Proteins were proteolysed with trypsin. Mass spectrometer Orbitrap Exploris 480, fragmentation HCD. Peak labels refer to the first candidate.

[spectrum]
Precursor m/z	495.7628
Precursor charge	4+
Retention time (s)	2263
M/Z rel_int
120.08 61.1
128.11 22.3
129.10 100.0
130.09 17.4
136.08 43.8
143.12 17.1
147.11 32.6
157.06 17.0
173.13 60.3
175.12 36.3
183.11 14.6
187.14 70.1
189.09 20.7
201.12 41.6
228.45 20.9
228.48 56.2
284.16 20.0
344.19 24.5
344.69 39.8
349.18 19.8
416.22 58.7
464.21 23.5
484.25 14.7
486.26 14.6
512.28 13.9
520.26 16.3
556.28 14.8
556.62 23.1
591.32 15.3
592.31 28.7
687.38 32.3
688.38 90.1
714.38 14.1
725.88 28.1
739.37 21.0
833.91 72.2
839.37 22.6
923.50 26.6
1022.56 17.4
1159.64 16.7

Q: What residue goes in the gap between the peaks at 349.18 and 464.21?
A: The interval measures 115.03 and matches aspartate (D), residue mass 115.03.

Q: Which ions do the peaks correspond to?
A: 833.91 y(15) 2+, 120.08 Imm-F, 173.13 a(2), 201.12 b(2), 175.12 y(1), 592.31 y(5), 725.88 y(13) 2+, 923.50 y(8), 464.21 y(4), 556.62 y(15) 3+ 13C, 739.37 y(6), 349.18 y(3), 1022.56 y(9), 1159.64 y(10), 556.28 y(15) 3+, 484.25 y(13) 3+, 183.11 b(2)-H2O

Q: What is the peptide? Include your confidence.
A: VTLSEGPHHVALFKDSSR, 99%

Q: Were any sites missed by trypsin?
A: 1, located after K14.

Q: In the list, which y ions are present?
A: y1, y3, y4, y5, y6, y8, y9, y10, y13 and y15.